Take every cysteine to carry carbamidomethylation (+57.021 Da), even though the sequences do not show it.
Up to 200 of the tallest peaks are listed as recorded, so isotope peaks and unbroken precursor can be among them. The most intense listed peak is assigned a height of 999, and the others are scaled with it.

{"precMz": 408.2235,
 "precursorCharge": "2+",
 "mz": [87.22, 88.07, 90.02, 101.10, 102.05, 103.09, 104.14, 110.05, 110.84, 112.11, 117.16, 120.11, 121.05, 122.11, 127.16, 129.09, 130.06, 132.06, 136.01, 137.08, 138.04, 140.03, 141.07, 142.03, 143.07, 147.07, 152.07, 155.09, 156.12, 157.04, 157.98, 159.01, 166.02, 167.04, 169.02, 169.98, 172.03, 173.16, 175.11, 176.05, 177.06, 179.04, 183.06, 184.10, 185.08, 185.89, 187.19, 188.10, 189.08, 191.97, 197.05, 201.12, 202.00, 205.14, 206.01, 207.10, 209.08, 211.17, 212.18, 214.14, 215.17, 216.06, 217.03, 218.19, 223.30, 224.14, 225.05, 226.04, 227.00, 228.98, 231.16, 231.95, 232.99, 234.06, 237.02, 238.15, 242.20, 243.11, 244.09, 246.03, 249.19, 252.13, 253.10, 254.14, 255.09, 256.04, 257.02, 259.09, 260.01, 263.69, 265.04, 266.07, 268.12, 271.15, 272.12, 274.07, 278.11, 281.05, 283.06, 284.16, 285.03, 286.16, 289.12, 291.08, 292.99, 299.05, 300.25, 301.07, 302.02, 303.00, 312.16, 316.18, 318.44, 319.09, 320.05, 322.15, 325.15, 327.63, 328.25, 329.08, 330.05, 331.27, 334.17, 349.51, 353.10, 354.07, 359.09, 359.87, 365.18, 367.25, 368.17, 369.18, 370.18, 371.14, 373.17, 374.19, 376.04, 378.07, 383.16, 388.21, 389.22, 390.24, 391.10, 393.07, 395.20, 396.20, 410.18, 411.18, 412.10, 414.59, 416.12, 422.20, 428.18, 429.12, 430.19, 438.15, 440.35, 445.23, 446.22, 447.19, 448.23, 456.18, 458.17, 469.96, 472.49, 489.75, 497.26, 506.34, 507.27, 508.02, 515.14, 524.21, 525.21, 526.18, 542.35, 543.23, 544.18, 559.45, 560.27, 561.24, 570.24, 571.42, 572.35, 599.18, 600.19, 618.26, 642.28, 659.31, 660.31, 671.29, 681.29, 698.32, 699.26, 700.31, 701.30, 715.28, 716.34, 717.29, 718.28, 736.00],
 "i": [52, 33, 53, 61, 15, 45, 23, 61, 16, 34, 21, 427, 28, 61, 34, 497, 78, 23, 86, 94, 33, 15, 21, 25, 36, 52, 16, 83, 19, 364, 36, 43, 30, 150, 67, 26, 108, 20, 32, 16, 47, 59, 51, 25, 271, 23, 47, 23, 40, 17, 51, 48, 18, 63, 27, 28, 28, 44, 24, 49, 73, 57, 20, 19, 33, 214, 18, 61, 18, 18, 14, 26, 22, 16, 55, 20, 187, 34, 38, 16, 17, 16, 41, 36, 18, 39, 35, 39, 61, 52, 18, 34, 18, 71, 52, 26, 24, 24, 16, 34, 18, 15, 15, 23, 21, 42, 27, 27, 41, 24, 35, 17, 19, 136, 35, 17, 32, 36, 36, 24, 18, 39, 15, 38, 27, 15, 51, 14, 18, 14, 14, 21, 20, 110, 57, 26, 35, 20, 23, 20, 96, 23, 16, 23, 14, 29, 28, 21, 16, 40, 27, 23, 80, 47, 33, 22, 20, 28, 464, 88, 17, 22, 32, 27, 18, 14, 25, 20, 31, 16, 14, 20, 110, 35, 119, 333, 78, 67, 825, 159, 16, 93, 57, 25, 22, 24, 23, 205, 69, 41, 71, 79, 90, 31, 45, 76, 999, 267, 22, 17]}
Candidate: VGVNGFGR[Label:13C(6)15N(4)]
Probability correct: 99%
Modifications: a heavy SILAC label on R8 | Elemental formula: C29[13C]6H56N8[15N]4O10 | Calculated mass: 814.4325 Da | From protein: Glyceraldehyde-3-phosphate dehydrogenase (GAPDH, P04406) | Protein positions: 6-13 | Organism: Homo sapiens | Measured neutral mass: 814.432 Da | Order taken from the database: none
Annotated peaks: 185.08 y1, 242.20 y2, 389.22 y3, 446.22 y4, 560.27 y5, 659.31 y6, 716.34 y7, 157.04 b2, 167.04 y1-H2O, 224.14 y2-H2O, 371.14 y3-H2O, 428.18 y4-H2O, 543.23 y5-NH3, 699.26 y7-NH3, 129.09 a2, 120.11 immonium F, 390.24 y3 isotope, 447.19 y4 isotope, 544.18 y5-NH3 isotope, 561.24 y5 isotope, 660.31 y6 isotope, 700.31 y7-NH3 isotope, 717.29 y7 isotope

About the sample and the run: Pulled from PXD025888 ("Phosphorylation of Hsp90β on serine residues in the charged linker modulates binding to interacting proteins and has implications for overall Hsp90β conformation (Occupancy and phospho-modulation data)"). The biological source of the sample is Homo sapiens. For these measurements the instrument was Orbitrap Fusion. Fragment m/z values are accurate only to about 0.5.